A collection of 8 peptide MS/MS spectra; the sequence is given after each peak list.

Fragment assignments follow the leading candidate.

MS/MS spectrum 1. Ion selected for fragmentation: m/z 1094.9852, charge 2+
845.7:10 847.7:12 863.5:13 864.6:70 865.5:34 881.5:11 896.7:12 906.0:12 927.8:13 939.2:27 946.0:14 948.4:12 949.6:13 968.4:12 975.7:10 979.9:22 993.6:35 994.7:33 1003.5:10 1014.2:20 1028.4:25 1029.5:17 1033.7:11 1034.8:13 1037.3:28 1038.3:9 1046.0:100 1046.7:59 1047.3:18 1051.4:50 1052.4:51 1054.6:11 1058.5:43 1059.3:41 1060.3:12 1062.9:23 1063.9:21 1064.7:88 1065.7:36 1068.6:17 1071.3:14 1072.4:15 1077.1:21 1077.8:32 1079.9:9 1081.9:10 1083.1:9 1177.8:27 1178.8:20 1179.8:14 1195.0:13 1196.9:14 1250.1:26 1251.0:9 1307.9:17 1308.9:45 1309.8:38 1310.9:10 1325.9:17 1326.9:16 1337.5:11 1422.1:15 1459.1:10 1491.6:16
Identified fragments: {"864.6": "y8", "993.6": "y9 +E", "1064.7": "y10 +A", "1177.8": "y11 +I", "1308.9": "y12 +M", "881.5": "b8", "1325.9": "b12", "863.5": "b8-H2O", "1307.9": "b12-H2O", "865.5": "y8 M+1", "1065.7": "y10 M+1", "1178.8": "y11 M+1", "1309.8": "y12 M+1", "1326.9": "b12 M+1"}
Ranking:
- YEGTDTTIMIAEPEDGDFGK 0.90
Theoretical neutral mass: 2187.9518 Da; Bonds covered: 5 of 19

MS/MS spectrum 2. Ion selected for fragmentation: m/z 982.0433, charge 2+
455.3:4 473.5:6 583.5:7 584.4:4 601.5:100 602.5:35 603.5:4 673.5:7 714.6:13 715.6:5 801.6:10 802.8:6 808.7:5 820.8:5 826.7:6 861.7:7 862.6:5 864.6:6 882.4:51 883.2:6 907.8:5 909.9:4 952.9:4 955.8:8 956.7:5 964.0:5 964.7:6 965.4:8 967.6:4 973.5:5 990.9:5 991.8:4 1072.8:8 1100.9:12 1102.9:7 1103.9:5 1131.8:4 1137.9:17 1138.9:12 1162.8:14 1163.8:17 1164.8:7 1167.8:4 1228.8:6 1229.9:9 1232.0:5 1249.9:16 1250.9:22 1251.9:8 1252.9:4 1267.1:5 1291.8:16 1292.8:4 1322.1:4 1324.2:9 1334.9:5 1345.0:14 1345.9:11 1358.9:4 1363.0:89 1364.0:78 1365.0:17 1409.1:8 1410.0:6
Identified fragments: {"601.5": "y5", "714.6": "y6 +L", "861.7": "y7 +F", "990.9": "y8 +E", "1137.9": "y9 +F", "1250.9": "y10 +L", "1322.1": "y11 +A", "1409.1": "y12 +S", "882.4": "y15 2+ +PWA", "826.7": "b8", "1102.9": "b10 +FE", "1249.9": "b11 +F", "1363.0": "b12 +L", "583.5": "y5-H2O", "808.7": "b8-H2O", "955.8": "b9-H2O", "1232.0": "b11-H2O", "1345.0": "b12-H2O", "1334.9": "a12", "602.5": "y5 M+1", "715.6": "y6 M+1", "862.6": "y7 M+1", "956.7": "b9-H2O M+1", "1103.9": "b10 M+1", "1138.9": "y9 M+1", "1251.9": "y10 M+1", "1345.9": "b12-H2O M+1", "1364.0": "b12 M+1", "1410.0": "y12 M+1"}
Ranking:
- LSPWASALFEFLPPFIK 0.99
Theoretical neutral mass: 1962.0655 Da; Bonds covered: 9 of 16

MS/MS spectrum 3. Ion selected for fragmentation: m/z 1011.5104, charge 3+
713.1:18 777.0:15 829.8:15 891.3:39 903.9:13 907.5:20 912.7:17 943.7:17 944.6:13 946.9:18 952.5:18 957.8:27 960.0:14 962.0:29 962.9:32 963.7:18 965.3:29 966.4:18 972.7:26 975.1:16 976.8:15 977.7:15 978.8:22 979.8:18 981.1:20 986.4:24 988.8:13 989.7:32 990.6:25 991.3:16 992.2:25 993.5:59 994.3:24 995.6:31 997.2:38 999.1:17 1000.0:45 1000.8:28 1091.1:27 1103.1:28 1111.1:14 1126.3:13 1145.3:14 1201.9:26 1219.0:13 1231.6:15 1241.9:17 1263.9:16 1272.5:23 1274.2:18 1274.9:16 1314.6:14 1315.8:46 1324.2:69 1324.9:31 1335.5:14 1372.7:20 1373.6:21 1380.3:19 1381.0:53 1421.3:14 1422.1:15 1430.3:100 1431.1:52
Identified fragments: {"713.1": "b14 2+", "1274.2": "b23 2+", "1380.3": "b25 2+ +VL", "1314.6": "y11-H2O or b24-H2O 2+"}
Ranking:
- EDINSAHSLSVEAAYINQNFSQQVLVR 0.90
Theoretical neutral mass: 3031.4999 Da; Bonds covered: 3 of 26

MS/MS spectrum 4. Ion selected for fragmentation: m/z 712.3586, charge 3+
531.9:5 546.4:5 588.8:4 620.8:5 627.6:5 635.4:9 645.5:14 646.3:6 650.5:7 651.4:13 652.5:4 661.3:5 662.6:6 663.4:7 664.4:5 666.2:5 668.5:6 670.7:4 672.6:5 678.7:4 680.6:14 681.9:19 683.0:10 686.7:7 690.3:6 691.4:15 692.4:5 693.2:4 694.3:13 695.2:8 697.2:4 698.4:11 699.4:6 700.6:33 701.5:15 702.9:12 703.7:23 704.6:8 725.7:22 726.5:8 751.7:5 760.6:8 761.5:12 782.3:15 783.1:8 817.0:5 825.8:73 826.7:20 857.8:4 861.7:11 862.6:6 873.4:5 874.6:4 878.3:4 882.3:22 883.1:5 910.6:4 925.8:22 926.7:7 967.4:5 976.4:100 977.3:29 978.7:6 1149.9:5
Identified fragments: {"635.4": "y6", "588.8": "y11 2+", "681.9": "y13 2+ +AD", "725.7": "y14 2+ +S", "782.3": "y15 2+ +L", "825.8": "y16 2+ +S", "882.3": "y17 2+ +L", "925.8": "y18 2+ +S", "976.4": "y19 2+ +T", "620.8": "b13 2+", "694.3": "b14 2+ +F"}
Ranking:
- AITSLSLSADGSHFITGSQDK 0.99
Theoretical neutral mass: 2134.0542 Da; Bonds covered: 11 of 20

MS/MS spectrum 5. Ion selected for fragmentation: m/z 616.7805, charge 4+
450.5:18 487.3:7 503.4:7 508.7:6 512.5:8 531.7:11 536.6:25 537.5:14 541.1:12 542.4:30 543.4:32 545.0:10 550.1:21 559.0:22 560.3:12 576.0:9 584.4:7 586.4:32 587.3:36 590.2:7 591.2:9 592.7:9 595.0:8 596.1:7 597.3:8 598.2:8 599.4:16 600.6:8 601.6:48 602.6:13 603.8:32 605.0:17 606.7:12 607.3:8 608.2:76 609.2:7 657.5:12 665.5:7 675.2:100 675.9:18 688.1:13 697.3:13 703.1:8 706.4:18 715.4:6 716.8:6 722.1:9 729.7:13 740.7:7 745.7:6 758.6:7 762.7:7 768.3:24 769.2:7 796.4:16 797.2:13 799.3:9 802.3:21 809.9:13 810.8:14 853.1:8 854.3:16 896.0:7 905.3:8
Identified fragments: {"601.6": "y10 2+", "675.2": "y11 2+ +F", "796.4": "y13 2+ +GW", "559.0": "b10 2+"}
Ranking:
- LHGSVYTDGWFEGVSWSHDER 0.90
Theoretical neutral mass: 2463.0880 Da; Bonds covered: 3 of 20

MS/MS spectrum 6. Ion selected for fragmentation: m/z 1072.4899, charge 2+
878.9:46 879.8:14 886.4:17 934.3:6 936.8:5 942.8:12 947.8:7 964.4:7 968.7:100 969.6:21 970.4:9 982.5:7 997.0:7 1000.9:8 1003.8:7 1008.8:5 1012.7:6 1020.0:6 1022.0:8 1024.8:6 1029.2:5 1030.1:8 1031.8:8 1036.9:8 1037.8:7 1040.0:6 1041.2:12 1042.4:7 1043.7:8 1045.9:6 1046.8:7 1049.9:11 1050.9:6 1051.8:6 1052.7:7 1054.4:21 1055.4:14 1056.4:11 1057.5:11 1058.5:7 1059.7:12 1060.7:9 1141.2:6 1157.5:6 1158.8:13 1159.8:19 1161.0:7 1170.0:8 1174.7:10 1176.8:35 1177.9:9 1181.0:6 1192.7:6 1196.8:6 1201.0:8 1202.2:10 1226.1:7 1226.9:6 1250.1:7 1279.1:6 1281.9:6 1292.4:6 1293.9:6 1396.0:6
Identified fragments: {"968.7": "y8", "964.4": "b8", "1176.8": "b10 +LV", "969.6": "y8 M+1", "1177.9": "b10 M+1"}
Ranking:
- MELPDYNTLVPYASMDER 0.90
Theoretical neutral mass: 2142.9602 Da; Bonds covered: 2 of 17

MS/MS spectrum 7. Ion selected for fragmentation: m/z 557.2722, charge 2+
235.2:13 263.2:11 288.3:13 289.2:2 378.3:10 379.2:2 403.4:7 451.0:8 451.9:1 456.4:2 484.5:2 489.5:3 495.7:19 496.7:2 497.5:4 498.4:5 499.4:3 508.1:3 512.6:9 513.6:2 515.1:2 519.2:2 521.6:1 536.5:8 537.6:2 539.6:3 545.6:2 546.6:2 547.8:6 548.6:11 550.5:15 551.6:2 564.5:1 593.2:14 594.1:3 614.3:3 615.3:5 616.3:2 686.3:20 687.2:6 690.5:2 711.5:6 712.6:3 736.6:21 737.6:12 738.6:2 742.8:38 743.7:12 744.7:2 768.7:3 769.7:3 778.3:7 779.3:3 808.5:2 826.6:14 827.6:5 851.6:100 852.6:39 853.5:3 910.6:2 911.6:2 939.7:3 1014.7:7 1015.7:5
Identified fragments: {"288.3": "y2 +IR", "403.4": "y3 +D", "550.5": "y4 +F", "736.6": "y5 +W", "851.6": "y6 +D", "1014.7": "y7 +Y", "508.1": "y7 2+", "263.2": "b2 +VY", "378.3": "b3 +D", "564.5": "b4 +W", "711.5": "b5 +F", "826.6": "b6 +D", "939.7": "b7 +I", "235.2": "a2", "536.5": "a4", "548.6": "p-H2O 2+", "379.2": "b3 M+1", "551.6": "y4 M+1", "712.6": "b5 M+1", "737.6": "y5 M+1", "827.6": "b6 M+1", "852.6": "y6 M+1", "1015.7": "y7 M+1"}
Ranking:
- VYDWFDIR 0.99
Theoretical neutral mass: 1112.5291 Da; Bonds covered: 7 of 7

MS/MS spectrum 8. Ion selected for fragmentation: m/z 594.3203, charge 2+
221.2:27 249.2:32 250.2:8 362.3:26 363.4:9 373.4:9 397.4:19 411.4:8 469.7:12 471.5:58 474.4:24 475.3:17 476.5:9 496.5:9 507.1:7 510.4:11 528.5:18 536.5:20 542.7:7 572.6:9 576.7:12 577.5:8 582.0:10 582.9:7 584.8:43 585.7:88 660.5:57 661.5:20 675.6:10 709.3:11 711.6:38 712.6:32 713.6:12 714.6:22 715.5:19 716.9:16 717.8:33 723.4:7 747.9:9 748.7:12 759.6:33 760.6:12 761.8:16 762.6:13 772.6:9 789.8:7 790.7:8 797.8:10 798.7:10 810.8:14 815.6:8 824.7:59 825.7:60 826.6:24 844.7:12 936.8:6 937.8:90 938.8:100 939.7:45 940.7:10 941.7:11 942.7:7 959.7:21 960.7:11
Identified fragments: {"373.4": "y3 +PEK", "474.4": "y4 +T", "660.5": "y5 +W", "759.6": "y6 +V", "959.7": "y8 +SL", "528.5": "b5", "714.6": "b6 +W", "815.6": "b7 +T", "941.7": "y8-H2O", "411.4": "b4-H2O", "510.4": "b5-H2O", "585.7": "p-H2O 2+", "661.5": "y5 M+1", "760.6": "y6 M+1", "960.7": "y8 M+1"}
Ranking:
- LDSLVWTPEK 0.99
Theoretical neutral mass: 1186.6234 Da; Bonds covered: 5 of 9

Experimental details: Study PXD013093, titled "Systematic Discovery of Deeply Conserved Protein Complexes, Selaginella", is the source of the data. Taxon: Selaginella moellendorffii. Enzymatic digestion was performed using trypsin. Mass spectrometer: Orbitrap Fusion Lumos. Fragment m/z values are accurate only to about 0.5.